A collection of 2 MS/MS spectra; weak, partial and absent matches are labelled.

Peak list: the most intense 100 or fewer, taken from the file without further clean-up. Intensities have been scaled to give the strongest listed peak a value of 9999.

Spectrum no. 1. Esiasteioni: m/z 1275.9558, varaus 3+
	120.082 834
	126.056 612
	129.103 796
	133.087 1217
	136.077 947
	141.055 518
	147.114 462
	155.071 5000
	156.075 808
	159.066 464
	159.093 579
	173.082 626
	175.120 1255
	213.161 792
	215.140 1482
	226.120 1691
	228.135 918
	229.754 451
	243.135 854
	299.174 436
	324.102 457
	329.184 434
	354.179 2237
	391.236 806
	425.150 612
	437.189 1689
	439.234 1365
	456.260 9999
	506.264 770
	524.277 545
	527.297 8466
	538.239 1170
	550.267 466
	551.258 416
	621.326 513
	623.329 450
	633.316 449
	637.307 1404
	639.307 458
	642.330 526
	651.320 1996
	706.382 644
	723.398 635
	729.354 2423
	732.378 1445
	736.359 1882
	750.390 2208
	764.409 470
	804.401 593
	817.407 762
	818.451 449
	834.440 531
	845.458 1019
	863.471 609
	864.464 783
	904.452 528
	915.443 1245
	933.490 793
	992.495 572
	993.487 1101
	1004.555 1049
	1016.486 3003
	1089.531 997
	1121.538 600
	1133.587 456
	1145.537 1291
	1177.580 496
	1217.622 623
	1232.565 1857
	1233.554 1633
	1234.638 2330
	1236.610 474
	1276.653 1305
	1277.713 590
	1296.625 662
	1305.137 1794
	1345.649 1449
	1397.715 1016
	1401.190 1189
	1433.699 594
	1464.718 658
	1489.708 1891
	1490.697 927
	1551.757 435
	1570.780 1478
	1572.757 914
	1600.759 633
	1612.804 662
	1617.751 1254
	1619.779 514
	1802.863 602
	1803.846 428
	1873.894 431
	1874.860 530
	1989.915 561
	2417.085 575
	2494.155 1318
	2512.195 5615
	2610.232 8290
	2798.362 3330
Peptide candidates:
* VLTC[Carbamidomethyl]YLLPQQPPPSLEDAGQQGSLSETWSDAPPSR picked at isotope +1 [0.60]
* VLTC[Carbamidomethyl]YLLPQ[Deamidated]QPPPSLEDAGQQGSLSETWSDAPPSR [0.20]
* VLTC[Carbamidomethyl]YLLPQQ[Deamidated]PPPSLEDAGQQGSLSETWSDAPPSR [0.05]
Species: Homo sapiens
Peak assignments, taking the likeliest candidate: 136.077 -> immonium Y, 159.093 -> immonium W, 175.120 -> y1, 213.161 -> b2, 215.140 -> int LT, 226.120 -> int PQ, 243.135 -> int LE, 324.102 -> int C[Carbamidomethyl]Y, 354.179 -> int PQQ, 425.150 -> int TC[Carbamidomethyl]Y, 437.189 -> int C[Carbamidomethyl]YL, 439.234 -> y4-NH3, 456.260 -> y4, 524.277 -> int PPSLE, 527.297 -> y5, 538.239 -> int LTC[Carbamidomethyl]Y, 550.267 -> int C[Carbamidomethyl]YLL, 621.326 -> int PPPSLE, 637.307 -> b5, 639.307 -> int PPSLED, 642.330 -> y6, 729.354 -> y7, 732.378 -> b6-H2O, 736.359 -> y14-H2O^2+, 750.390 -> b6, 845.458 -> b7-H2O, 863.471 -> b7, 864.464 -> b7 M+1, 915.443 -> y8, 1016.486 -> y9, 1145.537 -> y10, 1232.565 -> y11, 1233.554 -> y11 M+1, 1305.137 -> y25^2+, 1345.649 -> y12, 1489.708 -> y14, 1490.697 -> y14 M+1, 1600.759 -> y15-NH3, 1617.751 -> y15, 1802.863 -> y17, 1803.846 -> y17 M+1, 1873.894 -> y18, 2494.155 -> y24-H2O, 2512.195 -> y24

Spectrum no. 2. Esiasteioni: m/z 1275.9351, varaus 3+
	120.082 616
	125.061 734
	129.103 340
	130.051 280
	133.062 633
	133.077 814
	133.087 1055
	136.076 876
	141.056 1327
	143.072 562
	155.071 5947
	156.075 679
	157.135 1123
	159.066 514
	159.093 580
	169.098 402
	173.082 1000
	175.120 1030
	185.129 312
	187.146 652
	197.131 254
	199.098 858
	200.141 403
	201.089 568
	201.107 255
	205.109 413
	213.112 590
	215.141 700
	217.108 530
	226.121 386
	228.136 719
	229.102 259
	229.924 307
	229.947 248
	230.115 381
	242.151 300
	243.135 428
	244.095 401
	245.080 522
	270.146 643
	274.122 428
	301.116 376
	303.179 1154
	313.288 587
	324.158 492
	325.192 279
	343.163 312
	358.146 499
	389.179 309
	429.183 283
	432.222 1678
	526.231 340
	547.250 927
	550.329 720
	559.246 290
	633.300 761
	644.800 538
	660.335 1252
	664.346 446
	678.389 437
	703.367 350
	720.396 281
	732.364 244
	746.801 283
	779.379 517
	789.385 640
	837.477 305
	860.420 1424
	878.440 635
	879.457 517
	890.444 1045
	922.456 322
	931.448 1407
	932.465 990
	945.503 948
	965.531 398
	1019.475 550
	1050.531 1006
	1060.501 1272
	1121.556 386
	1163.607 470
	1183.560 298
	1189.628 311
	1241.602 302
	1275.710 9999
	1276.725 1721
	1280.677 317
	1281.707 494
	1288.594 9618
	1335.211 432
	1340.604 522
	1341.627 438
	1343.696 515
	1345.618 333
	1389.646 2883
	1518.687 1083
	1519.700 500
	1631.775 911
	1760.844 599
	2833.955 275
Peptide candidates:
* VSTPPELLQEDQLGEDELAELETPMEAAELDEQR picked at isotope +1 [0.85]
Species: Homo sapiens
Peak assignments: 169.098 -> b2-H2O, 175.120 -> y1, 270.146 -> b3-H2O, 303.179 -> y2, 324.158 -> int PPE, 358.146 -> int PME, 429.183 -> int PMEA, 432.222 -> y3, 547.250 -> y4, 550.329 -> int PPELL, 644.800 -> y11^2+, 660.335 -> y5, 678.389 -> int PPELLQ, 789.385 -> y6, 837.477 -> b8, 860.420 -> y7, 931.448 -> y8, 932.465 -> y8 M+1, 965.531 -> b9, 1060.501 -> y9, 1288.594 -> y11, 1389.646 -> y12, 1518.687 -> y13, 1519.700 -> y13 M+1, 1631.775 -> y14

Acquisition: The sample originates from Homo sapiens. Experimental condition: strain: Jurkat clone E6-1; material: cells; medium: RPMI-1640 with 10% FBS. Proteins were proteolysed with trypsin. What were the spectra measured on? Q Exactive. Fragment m/z values are singly charged equivalents where a charge could be assigned, and as recorded otherwise.